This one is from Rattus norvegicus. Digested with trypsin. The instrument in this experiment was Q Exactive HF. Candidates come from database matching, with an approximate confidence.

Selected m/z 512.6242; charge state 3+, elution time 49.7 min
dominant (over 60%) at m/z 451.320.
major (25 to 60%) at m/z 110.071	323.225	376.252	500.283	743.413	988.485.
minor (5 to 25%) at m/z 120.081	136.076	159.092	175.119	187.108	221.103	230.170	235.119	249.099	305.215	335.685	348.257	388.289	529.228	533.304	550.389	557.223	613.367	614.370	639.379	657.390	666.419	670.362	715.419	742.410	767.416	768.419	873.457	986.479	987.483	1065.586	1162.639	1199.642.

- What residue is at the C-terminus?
  Lysine, K.

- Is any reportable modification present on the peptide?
  Yes - a TMTpro tag on K10.

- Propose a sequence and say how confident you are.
  TRLELEEDVK(tmtpro)
Confidence: 0.99

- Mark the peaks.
  y1 +K(tmtpro) = 451.320 | y2 +V = 550.389 | b4 = 500.283 | b5 +L = 613.367 | b6 +E = 742.410 | b8 +ED = 986.479 | whole tag = 305.215

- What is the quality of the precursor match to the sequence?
  The computed m/z is 512.6249; the error is therefore -1.3 ppm.

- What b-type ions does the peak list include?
  b4, b5, b6 and b8.